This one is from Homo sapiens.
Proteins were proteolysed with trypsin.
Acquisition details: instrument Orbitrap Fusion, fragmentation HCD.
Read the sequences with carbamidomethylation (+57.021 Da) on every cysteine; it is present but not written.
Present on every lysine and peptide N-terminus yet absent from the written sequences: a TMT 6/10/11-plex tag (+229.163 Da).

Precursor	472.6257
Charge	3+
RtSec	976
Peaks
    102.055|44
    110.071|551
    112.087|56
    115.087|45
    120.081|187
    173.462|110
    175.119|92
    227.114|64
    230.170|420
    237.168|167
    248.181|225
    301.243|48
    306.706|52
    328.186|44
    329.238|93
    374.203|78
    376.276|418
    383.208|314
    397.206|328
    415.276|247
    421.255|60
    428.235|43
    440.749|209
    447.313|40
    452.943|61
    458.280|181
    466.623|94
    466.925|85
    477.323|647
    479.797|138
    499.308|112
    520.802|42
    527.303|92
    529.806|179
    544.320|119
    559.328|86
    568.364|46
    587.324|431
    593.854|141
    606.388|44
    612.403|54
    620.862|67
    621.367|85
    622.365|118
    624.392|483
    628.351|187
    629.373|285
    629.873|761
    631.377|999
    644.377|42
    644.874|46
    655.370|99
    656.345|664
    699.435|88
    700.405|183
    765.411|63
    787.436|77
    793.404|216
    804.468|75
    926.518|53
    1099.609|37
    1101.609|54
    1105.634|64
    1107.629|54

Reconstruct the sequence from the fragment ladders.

Taking the precursor at m/z 472.6257 with its charge of 3+, we get a neutral mass of 1414.855 Da.

From a start of one proton (1.007), the b ions read from the N-terminal end:
b1 329.238: +328.231 = V with the terminal +229.16
b2 458.280: +129.042 = E
b3 587.324: +129.044 = E
b4 700.405: +113.081 = L/I
b5 787.436: +87.031 = S
MH+ - H2O - last b ion: 610.42 = a gap that this step does not resolve

Together the steps give VEELS[610.42 Da], with each open stretch written as its mass. Leu and Ile weigh the same, so both are written L.

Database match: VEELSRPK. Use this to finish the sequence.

RPK[TMT6plex] weighs 610.412, for the gap of 610.42.
Its calculated mass is 1414.855 Da, and the precursor gives 1414.855.

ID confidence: very strong
Assigned peaks:
376.276: y1
237.168: y2^2
415.276: y5^2
479.797: y6^2
544.320: y7^2
329.238: b1
458.280: b2
587.324: b3
700.405: b4
787.436: b5
520.802: b7^2
612.403: y3-NH3
306.706: y3-NH3^2
699.435: y4-NH3
926.518: b6-NH3
301.243: a1
559.328: a3
466.623: precursor-H2O^3
102.055: imm E
112.087: imm R-NH3
230.170: tag ion